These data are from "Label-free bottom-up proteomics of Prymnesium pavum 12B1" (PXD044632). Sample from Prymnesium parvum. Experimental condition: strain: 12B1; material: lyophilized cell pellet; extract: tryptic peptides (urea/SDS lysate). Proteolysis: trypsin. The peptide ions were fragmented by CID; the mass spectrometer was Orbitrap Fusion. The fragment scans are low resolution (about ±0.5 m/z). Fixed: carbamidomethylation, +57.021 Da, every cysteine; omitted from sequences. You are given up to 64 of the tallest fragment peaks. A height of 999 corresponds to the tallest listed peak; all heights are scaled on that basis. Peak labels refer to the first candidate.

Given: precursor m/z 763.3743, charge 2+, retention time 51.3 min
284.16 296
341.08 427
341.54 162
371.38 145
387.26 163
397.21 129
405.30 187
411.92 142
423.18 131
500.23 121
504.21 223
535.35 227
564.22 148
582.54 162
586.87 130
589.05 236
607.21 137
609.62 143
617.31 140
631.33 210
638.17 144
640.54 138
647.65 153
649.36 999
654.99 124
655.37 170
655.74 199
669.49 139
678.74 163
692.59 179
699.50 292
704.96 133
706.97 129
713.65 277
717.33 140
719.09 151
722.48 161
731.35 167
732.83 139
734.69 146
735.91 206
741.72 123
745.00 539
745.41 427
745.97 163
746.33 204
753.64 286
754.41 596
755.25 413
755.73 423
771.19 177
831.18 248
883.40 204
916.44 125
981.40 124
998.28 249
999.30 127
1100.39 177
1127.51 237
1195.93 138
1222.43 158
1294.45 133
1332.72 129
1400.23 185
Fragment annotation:
- y12++, 649.36
- precursor-H2O++, 754.41
- y7, 755.73
- y9, 998.28
- y10, 1127.51
- y8, 883.40
- b7, 771.19
- y10++, 564.22
- b12, 1294.45
- y13++, 706.97
- y9 iso1, 999.30
- b8-H2O, 916.44
- y9-NH3, 981.40
- a5, 500.23
Call: LDGIEDKYTTASGR [0.99]
Mods: none
Theoretical neutral mass: 1524.7420 Da
Mass error: -5.2 ppm
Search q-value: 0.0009
Taxon: Prymnesium parvum
Residues the ladder does not order: G3-I4, Y8-S12, G13-R14